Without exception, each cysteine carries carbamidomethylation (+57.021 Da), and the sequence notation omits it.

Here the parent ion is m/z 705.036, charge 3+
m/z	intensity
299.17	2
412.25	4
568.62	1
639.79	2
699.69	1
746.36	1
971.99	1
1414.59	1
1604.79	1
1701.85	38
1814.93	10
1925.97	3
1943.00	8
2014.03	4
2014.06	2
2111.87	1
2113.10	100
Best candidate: VAQLPLK[hydroxyisobutyryl]TCHLEDFLDK
Est. probability: 35%
Lower-ranked matches: something unlisted (65%)
Observed mass: 2112.086 Da
Fragment matches:
299.17,b3
412.25,b4
746.36,y11 2+
971.99,y15 2+
1604.79,y12
1701.85,y13
1814.93,y14
1925.97,y15-NH3
1943.00,y15
2014.03,y16
2113.10,precursor

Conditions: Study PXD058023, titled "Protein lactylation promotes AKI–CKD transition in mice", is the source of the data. The sample originates from Mus musculus. Experimental condition: material: kidney. Proteins were digested with trypsin. Data acquired on timsTOF Pro. Processing: isotope clusters collapsed and converted to charge 1; other peaks left as measured.